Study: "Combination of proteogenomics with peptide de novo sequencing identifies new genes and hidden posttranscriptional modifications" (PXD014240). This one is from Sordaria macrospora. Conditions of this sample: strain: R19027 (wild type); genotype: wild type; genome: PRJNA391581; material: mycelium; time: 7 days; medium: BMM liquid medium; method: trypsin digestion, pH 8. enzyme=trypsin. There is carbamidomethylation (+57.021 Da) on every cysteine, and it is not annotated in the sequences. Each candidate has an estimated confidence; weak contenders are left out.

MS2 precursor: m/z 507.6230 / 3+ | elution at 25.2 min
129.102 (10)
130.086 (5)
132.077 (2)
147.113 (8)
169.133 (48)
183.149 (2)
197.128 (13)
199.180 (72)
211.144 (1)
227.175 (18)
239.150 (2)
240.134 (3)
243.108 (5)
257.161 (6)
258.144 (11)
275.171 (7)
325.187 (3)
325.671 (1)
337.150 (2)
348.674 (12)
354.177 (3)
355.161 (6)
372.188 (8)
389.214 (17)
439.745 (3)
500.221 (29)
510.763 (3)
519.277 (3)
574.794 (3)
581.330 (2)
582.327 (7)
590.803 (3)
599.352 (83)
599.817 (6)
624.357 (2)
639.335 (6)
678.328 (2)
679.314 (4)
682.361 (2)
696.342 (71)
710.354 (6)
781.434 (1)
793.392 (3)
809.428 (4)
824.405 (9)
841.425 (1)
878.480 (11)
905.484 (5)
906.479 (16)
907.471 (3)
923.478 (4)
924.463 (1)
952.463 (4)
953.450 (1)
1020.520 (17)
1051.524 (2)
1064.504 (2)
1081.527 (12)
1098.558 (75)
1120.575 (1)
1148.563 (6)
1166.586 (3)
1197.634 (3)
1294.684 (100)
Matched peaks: 147.113 [y1 +K], 275.171 [y2 +Q], 389.214 [y3 +N], 599.352 [y5 +PI], 1098.558 [y10], 1197.634 [y11 +V], 1294.684 [y12 +P], 227.175 [b2 +II], 129.102 [y1-H2O], 130.086 [y1-NH3], 257.161 [y2-H2O], 258.144 [y2-NH3], 372.188 [y3-NH3], 582.327 [y5-NH3], 1081.527 [y10-NH3], 590.803 [y11-NH3++], 639.335 [y12-NH3++], 905.484 [b9-NH3], 199.180 [a2], 169.133 [PV-CO internal], 183.149 [IP-CO internal], 197.128 [PV internal], 211.144 [IP internal], 243.108 [NQ internal], 325.187 [PIN internal]
Leading candidate: IIPVGGRNDPINQK, 0.99
Precursor error: +0.1 ppm
Share of listed intensity explained: 67%
Protein match: beta-glucosidase (SMACR_02293, A0A8S8ZHS7)
Species: Sordaria macrospora
Precursor neutral mass: 1519.847 Da